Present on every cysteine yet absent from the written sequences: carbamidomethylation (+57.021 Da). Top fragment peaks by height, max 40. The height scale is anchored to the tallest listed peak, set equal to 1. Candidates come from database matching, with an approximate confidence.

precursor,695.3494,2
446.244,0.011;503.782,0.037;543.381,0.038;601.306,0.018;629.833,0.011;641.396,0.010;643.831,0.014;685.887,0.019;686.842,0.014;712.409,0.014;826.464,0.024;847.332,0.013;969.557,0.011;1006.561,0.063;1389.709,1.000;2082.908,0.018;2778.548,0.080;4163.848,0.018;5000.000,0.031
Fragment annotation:
503.782	y8^2+
543.381	y4
601.306	y10-NH3^2+
686.842	parent-NH3^2+
712.409	y6-NH3
826.464	y7-NH3
847.332	b9
1006.561	y8
Possible sequences:
  GGGPDYNADVLRR: 0.60
Precursor neutral mass: 1388.684 Da

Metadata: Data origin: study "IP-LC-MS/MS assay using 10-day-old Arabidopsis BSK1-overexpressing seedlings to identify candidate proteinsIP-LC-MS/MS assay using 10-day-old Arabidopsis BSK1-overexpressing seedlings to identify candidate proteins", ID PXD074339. Derived from Arabidopsis thaliana. Experimental condition: material: seedlings; time: 10 days; extract: anti-GFP immunoprecipitation. The proteins had been digested by trypsin. These are CID spectra acquired on timsTOF Pro.